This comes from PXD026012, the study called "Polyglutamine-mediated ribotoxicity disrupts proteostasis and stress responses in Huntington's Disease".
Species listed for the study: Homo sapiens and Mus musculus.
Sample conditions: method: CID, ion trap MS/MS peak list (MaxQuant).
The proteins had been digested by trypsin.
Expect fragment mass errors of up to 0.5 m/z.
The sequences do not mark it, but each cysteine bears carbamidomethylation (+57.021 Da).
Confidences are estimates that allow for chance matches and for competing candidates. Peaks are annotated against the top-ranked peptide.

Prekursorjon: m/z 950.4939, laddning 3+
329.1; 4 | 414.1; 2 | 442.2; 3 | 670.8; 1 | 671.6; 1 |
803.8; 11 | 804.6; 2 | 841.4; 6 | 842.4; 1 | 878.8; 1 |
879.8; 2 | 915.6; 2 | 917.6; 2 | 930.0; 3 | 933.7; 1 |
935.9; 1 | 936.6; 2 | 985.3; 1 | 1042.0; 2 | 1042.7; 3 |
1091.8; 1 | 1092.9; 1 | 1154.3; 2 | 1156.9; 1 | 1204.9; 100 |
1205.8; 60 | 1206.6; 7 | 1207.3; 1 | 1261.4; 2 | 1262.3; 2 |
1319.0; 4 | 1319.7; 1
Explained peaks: 1204.9 = y21++, 841.4 = y22+++ +I, 1319.0 = y23++ +D, 879.8 = y23+++, 329.1 = b3 +(carb)-GLD, 442.2 = b4 +I, 803.8 = b15++ or y21+++
Sequence: (carb)-GLDIPEVDLVIQSSPPKDVESYIHR - 0.35